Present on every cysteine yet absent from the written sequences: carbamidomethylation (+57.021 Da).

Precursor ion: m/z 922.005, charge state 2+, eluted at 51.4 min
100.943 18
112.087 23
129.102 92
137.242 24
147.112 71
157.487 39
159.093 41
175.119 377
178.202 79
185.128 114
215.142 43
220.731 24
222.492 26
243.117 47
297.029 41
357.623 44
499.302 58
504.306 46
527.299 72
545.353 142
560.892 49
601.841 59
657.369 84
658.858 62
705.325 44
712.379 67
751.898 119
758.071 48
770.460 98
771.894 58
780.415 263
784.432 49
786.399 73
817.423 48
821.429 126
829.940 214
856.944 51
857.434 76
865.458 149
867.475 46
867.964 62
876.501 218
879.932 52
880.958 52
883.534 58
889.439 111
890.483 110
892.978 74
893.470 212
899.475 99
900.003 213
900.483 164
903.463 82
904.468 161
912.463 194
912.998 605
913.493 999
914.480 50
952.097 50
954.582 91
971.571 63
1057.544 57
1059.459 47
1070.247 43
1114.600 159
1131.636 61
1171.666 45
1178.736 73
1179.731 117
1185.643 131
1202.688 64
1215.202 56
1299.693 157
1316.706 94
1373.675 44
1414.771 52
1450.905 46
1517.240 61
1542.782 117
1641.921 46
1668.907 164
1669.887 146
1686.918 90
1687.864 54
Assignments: 112.087 is imm. R-17, 159.093 is imm. W, 175.119 is y1, 185.128 is b2, 215.142 is internal-TI, 499.302 is a5, 527.299 is b5, 545.353 is y4, 601.841 is y10^2, 657.369 is y5-17, 658.858 is y11^2, 712.379 is b7, 751.898 is y12^2, 770.460 is y6-17, 771.894 is y13-17^2, 780.415 is y13^2, 821.429 is y14-17^2, 829.940 is y14^2, 856.944 is y15-17^2, 865.458 is y15^2, 883.534 is y7-17, 912.998 is p-18^2, 913.493 is p-17^2, 954.582 is y8-17, 1114.600 is y9-17, 1131.636 is y9, 1185.643 is y10-17, 1202.688 is y10, 1299.693 is y11-17, 1316.706 is y11, 1542.782 is y13-17, 1668.907 is b15
Top hit: LAVGWNACALLETIRR (confidence 0.99)
Modifications: only the fixed ones
Formula: C81H135N25O22S
Calculated mass: 1841.9934 Da
Explained intensity: 56%
Residues the ladder does not order: C8-E12, T13-R15

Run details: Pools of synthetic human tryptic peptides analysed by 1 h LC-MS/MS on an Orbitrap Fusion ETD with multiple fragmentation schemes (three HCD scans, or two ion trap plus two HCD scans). The sample: run type: standard. Dissociation method: HCD. Source: synthetic peptides.